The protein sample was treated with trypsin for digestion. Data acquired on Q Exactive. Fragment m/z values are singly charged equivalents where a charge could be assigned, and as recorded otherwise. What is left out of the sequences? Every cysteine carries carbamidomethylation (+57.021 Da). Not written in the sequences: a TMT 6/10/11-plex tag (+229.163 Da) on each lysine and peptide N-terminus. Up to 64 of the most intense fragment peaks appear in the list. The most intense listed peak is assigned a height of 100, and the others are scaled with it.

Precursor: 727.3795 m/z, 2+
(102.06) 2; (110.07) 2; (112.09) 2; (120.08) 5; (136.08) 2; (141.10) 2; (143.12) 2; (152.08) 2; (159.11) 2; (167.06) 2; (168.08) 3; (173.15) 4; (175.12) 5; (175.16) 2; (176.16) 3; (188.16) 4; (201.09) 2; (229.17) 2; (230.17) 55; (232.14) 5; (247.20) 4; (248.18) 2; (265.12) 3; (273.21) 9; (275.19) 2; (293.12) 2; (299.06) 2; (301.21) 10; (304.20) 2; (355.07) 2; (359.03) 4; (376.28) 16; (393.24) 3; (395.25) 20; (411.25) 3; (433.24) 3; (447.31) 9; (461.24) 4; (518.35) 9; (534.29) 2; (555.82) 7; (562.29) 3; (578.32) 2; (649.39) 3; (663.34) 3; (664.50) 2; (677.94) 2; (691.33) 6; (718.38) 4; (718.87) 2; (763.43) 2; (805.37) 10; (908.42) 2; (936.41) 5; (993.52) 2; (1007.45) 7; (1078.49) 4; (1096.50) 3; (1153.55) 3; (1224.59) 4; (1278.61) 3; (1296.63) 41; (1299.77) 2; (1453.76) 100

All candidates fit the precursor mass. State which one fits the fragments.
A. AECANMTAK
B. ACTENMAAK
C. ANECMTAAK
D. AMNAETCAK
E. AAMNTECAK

B, namely ACTENMAAK. b and y ions that find a matching peak: 6 for A, 15 for B, 8 for C, 6 for D and 7 for E.

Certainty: 0.99
Fragment ions: 376.28 = y1, 447.31 = y2, 518.35 = y3, 649.39 = y4, 763.43 = y5, 993.52 = y7, 1153.55 = y8, 301.21 = b1, 461.24 = b2, 562.29 = b3, 691.33 = b4, 805.37 = b5, 936.41 = b6, 1007.45 = b7, 1078.49 = b8, 273.21 = a1, 433.24 = a2, 534.29 = a3, 663.34 = a4, 908.42 = a6, 718.38 = parent-H2O++, 718.87 = parent-NH3++, 1453.76 = parent, 102.06 = immonium E, 230.17 = cleaved tag